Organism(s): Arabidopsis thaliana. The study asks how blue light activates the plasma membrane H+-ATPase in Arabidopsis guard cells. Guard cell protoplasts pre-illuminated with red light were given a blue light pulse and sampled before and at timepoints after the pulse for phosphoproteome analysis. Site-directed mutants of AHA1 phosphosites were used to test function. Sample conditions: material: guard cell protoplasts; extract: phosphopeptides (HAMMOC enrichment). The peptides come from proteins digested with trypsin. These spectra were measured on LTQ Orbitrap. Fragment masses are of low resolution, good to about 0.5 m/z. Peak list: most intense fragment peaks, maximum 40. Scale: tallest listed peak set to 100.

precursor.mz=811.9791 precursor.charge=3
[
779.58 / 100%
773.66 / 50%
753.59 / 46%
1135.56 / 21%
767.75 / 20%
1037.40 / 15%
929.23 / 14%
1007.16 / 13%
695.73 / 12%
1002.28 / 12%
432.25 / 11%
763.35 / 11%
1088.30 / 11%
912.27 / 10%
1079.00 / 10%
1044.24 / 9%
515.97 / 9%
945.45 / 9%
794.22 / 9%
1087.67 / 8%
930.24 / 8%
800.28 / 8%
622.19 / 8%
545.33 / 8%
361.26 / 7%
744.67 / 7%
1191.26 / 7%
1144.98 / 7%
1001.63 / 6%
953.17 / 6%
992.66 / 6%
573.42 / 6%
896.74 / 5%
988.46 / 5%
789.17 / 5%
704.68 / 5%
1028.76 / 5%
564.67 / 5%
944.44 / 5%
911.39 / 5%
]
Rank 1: SNGYGDDGYDFDGS(ph)DDEIATLK 90%
Formula: C99H141N24O46P
Calculated mass: 2432.9169 Da
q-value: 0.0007
Measured neutral mass: 2432.915 Da
Order not fixed by the main ion series: S1-Y4, G5-Y9, G13-E17, T20-K22
Fragment annotation: 361.26 (y3), 432.25 (y4), 545.33 (y5), 564.67 (y10 2+), 622.19 (y11 2+), 695.73 (y12 2+), 753.59 (y13 2+), 1007.16 (y18 2+), 929.23 (b9), 1044.24 (b10), 1191.26 (b11), 945.45 (b17 2+), 1002.28 (b18 2+), 1037.40 (b19 2+), 515.97 (y10-H3PO4 2+), 573.42 (y11-H3PO4 2+), 896.74 (b17-H3PO4 2+), 988.46 (b19-H3PO4 2+), 1079.00 (b20-H2O 2+), 1135.56 (b21-H2O 2+), 1088.30 (y19 2+ or b20 2+), 779.58 (p-H3PO4 3+), 930.24 (b9 iso1)